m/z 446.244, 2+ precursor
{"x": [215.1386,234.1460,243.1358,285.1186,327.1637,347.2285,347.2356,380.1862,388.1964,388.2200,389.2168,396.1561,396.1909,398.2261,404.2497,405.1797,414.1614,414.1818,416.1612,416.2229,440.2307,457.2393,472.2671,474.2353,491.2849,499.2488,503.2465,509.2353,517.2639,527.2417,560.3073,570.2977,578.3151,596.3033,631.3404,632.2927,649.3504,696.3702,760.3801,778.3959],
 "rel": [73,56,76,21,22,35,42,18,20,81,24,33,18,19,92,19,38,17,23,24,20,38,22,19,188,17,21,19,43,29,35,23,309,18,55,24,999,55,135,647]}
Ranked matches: {"IEASSGLSK": "secure"}
PTMs: none | Theoretical neutral mass: 890.4709 Da | Intensity explained: 79% | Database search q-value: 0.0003 | Organism: Phocaeicola dorei | Neutral mass: 890.473 Da | Stretches of unproven order: S8-K9
Peaks accounted for:
- y7, 649.3504
- y8, 778.3959
- y6, 578.3151
- y5, 491.2849
- y8-H2O, 760.3801
- y4, 404.2497
- b2, 243.1358
- a2, 215.1386
- y2, 234.1460
- y7-H2O, 631.3404
- y6-H2O, 560.3073
- y3, 347.2285
- b6-H2O, 527.2417

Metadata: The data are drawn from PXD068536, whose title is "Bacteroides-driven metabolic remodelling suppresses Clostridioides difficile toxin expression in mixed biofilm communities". Sampled organism(s): Phocaeicola dorei CL02T00C15. Proteins were digested with trypsin. The experiment used timsTOF Pro as its mass spectrometer.